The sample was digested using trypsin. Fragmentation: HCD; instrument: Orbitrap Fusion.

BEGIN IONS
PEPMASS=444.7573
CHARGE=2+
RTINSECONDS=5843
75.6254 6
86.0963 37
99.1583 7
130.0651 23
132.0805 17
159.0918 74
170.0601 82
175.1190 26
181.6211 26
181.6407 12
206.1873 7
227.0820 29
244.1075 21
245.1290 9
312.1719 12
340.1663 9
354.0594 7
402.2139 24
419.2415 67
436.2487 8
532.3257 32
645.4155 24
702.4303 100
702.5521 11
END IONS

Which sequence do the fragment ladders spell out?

Precursor m/z 444.7573 at 2+ works out to 887.500 Da neutral mass.

Series: y; read from: C-terminus; start: water plus a proton (19.018):
y1 175.1190: +156.1012 = R
y3 419.2415: +244.1225 = a gap that may be F + P, or L/I + M (this step gives no order)
y4 532.3257: +113.0842 = L/I
y5 645.4155: +113.0898 = L/I
y6 702.4303: +57.0148 = G
Beyond the last y ion, up to the whole peptide (MH+): 186.08 = W

What the steps support is WGLL[244.1225]R; they leave the rest open. I and L are not distinguished.

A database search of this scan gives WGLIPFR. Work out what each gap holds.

PF accounts for the 244.1225 gap (calc. 244.121).
Its calculated mass is 887.502 Da, and the precursor gives 887.500.

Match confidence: confident
Marked peaks:
  86.0963 imm(L/I)
  159.0918 imm(W)
  175.1190 y1
  244.1075 b2
  245.1290 internal-PF
  402.2139 y3-NH3
  419.2415 y3
  436.2487 parent-NH3²⁺
  532.3257 y4
  645.4155 y5
  702.4303 y6